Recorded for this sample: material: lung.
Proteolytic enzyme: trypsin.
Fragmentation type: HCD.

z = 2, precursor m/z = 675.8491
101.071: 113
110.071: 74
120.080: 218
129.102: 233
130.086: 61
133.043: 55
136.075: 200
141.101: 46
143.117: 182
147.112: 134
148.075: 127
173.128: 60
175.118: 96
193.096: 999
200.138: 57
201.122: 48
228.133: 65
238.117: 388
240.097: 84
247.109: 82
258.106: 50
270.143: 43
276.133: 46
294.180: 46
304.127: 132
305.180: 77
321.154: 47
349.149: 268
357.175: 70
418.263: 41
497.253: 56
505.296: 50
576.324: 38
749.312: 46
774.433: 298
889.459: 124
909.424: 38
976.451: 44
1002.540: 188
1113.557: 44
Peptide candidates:
  [Carbamidomethyl]-YQLDPTASISAK, 75%
  another sequence or form, 25%
Ions assigned:
101.071: 113 = imm Q
110.071: 74 = unassigned
120.080: 218 = unassigned
129.102: 233 = y1-H2O
130.086: 61 = y1-NH3
133.043: 55 = unassigned
136.075: 200 = imm Y
141.101: 46 = unassigned
143.117: 182 = unassigned
147.112: 134 = y1
148.075: 127 = unassigned
173.128: 60 = unassigned
175.118: 96 = unassigned
193.096: 999 = a1
200.138: 57 = y2-H2O
201.122: 48 = y2-NH3
228.133: 65 = unassigned
238.117: 388 = unassigned
240.097: 84 = unassigned
247.109: 82 = unassigned
258.106: 50 = unassigned
270.143: 43 = int. PTA
276.133: 46 = unassigned
294.180: 46 = unassigned
304.127: 132 = unassigned
305.180: 77 = y3
321.154: 47 = a2
349.149: 268 = b2
357.175: 70 = int. QLD
418.263: 41 = y4
497.253: 56 = unassigned
505.296: 50 = y5
576.324: 38 = unassigned
749.312: 46 = unassigned
774.433: 298 = y8
889.459: 124 = y9
909.424: 38 = unassigned
976.451: 44 = unassigned
1002.540: 188 = y10
1113.557: 44 = unassigned